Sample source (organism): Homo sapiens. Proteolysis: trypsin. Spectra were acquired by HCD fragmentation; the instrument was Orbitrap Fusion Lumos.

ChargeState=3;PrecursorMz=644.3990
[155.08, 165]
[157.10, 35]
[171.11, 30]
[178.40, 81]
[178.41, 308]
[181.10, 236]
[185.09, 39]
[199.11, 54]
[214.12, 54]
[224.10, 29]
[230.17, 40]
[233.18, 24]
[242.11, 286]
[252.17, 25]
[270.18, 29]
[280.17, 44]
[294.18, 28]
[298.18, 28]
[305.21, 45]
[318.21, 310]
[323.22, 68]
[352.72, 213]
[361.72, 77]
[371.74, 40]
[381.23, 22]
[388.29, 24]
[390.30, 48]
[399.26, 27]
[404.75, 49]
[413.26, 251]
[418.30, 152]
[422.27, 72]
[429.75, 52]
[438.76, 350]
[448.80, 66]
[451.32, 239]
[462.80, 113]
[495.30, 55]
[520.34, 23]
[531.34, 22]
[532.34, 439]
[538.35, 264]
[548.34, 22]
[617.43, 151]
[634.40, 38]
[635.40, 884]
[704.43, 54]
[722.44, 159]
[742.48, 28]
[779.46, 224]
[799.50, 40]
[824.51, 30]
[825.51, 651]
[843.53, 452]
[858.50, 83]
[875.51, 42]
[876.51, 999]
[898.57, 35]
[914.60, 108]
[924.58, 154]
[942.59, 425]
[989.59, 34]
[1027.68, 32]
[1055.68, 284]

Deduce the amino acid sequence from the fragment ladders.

Given a precursor m/z of 644.3990 and a charge of 3+, the neutral mass equals 1930.175 Da.

We read the y series from the C-terminus, starting from water plus a proton (19.018):
y1 451.32: +432.30 = K(+304.21)
y2 538.35: +87.03 = S
y3 635.40: +97.05 = P
y4 722.44: +87.04 = S
y5 779.46: +57.02 = G
y6 876.51: +97.05 = P
y7 989.59: +113.08 = L/I
From the last y ion to the intact peptide (MH+): 941.59 = unidentified residues

Take a proton (1.007) as the start and read the b series from the N-terminus:
b1 418.30: +417.29 = L/I with the terminal +304.21
b2 532.34: +114.04 = N
b4 742.48: +210.14 = tentatively L/I + P, order unknown
b5 843.53: +101.05 = T
b6 942.59: +99.06 = V
b7 1055.68: +113.09 = L/I

From these steps alone: [+304.2071]-LN[210.14 Da]TVLPGSPSK[+304.2071]. Read L as L or I.

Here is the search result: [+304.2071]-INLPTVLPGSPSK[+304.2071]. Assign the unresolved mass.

Gap 210.14 -> LP (210.137)
Calculated mass 1930.175 Da; observed 1930.175 Da.

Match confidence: 99%
Identified fragments: 155.08 (internal PG), 157.10 (internal SP-CO), 171.11 (internal PT-CO), 181.10 (internal PT-H2O), 185.09 (internal SP), 199.11 (internal PT), 224.10 (internal PGS-H2O), 242.11 (internal PGS), 280.17 (internal PTV-H2O), 298.18 (internal PTV), 305.21 (whole tag), 318.21 (y(3)++), 352.72 (y(4)-H2O++), 361.72 (y(4)++), 381.23 (y(5)-H2O++), 390.30 (a(1)+), 418.30 (b(1)+), 429.75 (y(6)-H2O++), 438.76 (y(6)++), 451.32 (y(1)+), 495.30 (y(7)++), 520.34 (y(2)-H2O+), 532.34 (b(2)+), 538.35 (y(2)+), 617.43 (a(3)+), 635.40 (y(3)+), 704.43 (y(4)-H2O+), 722.44 (y(4)+), 742.48 (b(4)+), 779.46 (y(5)+), 825.51 (b(5)-H2O+), 843.53 (b(5)+), 858.50 (y(6)-H2O+), 876.51 (y(6)+), 914.60 (a(6)+), 924.58 (b(6)-H2O+), 942.59 (b(6)+), 989.59 (y(7)+), 1027.68 (a(7)+), 1055.68 (b(7)+)